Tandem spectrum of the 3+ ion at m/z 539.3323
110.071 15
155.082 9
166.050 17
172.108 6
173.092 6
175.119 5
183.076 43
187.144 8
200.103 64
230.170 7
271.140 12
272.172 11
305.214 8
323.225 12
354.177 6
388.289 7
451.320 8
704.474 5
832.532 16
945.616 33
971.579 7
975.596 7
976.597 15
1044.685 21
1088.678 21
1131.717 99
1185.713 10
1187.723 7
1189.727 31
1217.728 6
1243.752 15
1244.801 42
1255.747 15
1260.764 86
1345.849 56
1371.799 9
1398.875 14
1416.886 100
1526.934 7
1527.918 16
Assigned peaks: 175.119 = y1 +R, 272.172 = y2 +P, 704.474 = y3 +K[TMTpro], 832.532 = y4 +Q, 945.616 = y5 +L, 1044.685 = y6 +V, 1131.717 = y7 +S, 1244.801 = y8 +I, 1345.849 = y9 +T, 1416.886 = y10 +A, 200.103 = b2 +AQ, 271.140 = b3 +A, 1398.875 = y10-H2O, 1526.934 = y11-H2O, 1527.918 = y11-NH3, 183.076 = b2-NH3, 354.177 = b4-H2O, 172.108 = a2, 155.082 = AT-H2O internal, 173.092 = AT internal, 305.214 = tag ion
Interpretation: AQATISVLQK[TMTpro]PR
Match confidence: high, 99%
Modified residues: a TMTpro tag on K10; Monoisotopic mass: 1614.9742 Da; Precursor error: +0.6 ppm; Share of listed intensity explained: 66%; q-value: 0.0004; Protein: Neuroplastin (Nptn, P97546); Position in protein: 138-149; Observed mass: 1614.975 Da; Stretches of unproven order: A1-Q2

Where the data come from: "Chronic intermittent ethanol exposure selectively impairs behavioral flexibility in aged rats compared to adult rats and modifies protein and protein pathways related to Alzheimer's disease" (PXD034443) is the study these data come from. Taxonomy: Rattus norvegicus. Digestion of the proteins employed trypsin. The spectra were recorded on Q Exactive HF.